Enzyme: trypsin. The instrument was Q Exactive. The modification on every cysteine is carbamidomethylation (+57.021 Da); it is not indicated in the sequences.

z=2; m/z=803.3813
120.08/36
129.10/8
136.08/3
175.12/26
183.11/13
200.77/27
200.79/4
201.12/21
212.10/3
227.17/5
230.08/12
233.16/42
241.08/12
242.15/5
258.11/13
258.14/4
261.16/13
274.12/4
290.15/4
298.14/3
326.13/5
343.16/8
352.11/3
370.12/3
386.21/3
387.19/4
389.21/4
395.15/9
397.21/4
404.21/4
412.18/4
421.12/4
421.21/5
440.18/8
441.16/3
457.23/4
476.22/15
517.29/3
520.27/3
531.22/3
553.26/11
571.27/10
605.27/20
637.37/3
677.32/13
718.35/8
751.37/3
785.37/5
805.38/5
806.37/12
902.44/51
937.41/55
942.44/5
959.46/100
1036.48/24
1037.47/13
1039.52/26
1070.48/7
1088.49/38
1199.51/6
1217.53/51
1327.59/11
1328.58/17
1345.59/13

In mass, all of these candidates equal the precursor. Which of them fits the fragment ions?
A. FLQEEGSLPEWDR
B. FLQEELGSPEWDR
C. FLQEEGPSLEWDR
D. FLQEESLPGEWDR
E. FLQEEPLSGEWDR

C, FLQEEGPSLEWDR.

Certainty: high
Matched peaks: 120.08 imm F; 175.12 y1+; 183.11 internal-SL-H2O; 201.12 internal-SL; 233.16 a2+; 242.15 internal-LQ; 258.11 internal-QE; 261.16 b2+; 290.15 y2+; 389.21 b3+; 476.22 y3+; 605.27 y4+; 718.35 y5+; 805.38 y6+; 902.44 y7+; 942.44 y8-NH3+; 959.46 y8+; 1070.48 y9-H2O+; 1088.49 y9+; 1199.51 y10-H2O+; 1217.53 y10+; 1327.59 y11-H2O+; 1328.58 y11-NH3+; 1345.59 y11+